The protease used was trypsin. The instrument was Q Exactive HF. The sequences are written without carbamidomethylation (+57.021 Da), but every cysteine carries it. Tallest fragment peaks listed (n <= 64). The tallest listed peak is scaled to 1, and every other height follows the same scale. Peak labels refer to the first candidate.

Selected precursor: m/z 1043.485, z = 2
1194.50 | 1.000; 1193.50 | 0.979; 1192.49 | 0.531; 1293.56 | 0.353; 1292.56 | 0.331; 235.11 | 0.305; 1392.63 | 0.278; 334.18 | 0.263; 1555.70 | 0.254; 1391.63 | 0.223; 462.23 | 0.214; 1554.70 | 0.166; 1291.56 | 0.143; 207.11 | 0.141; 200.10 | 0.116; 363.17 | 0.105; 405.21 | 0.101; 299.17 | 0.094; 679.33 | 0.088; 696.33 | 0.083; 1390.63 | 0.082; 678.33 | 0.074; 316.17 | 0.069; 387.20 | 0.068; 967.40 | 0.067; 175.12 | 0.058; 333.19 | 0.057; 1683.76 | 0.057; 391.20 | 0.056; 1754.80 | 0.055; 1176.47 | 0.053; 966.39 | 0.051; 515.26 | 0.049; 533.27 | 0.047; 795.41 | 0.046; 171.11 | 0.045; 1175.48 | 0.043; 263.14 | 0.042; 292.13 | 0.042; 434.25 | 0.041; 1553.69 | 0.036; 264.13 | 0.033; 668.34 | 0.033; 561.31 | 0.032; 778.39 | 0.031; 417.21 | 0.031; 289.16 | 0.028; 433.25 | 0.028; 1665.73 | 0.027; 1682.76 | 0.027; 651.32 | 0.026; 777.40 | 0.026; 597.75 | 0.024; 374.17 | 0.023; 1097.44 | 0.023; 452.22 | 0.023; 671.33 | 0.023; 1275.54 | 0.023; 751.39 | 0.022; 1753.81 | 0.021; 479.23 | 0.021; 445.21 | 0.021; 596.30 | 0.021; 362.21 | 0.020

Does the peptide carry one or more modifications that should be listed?
No reportable modification.

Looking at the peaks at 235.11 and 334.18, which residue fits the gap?
Difference 99.07, in line with valine (V) (residue mass 99.07).

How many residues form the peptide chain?
A total of 18 residues.

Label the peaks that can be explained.
y1 at 175.12 | y3 at 333.19 | y4 at 462.23 | y8 at 966.39 | y10 at 1192.49 | y11 at 1291.56 | y12 at 1390.63 | y13 at 1553.69 | b2 at 235.11 | b3 at 334.18 | b4 at 405.21 | b5 at 533.27 | b6 at 696.33 | b7 at 795.41 | y4-NH3 at 445.21 | b3-H2O at 316.17 | b4-H2O at 387.20 | b5-H2O at 515.26 | b6-H2O at 678.33 | b7-H2O at 777.40 | a2 at 207.11 | a6 at 668.34 | internal VAQ at 299.17 | internal YVV at 362.21 | internal AQY at 363.17 | internal QYV at 391.20

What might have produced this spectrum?
SFVAQYVVPETCQDESAR
Match confidence: almost certain, 99%
Close rivals: n/a

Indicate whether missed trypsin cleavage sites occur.
There are none.

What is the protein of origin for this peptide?
Vitellogenin A (VgA, A0A1L5LBJ0, Locusta migratoria), residues 1174 to 1191.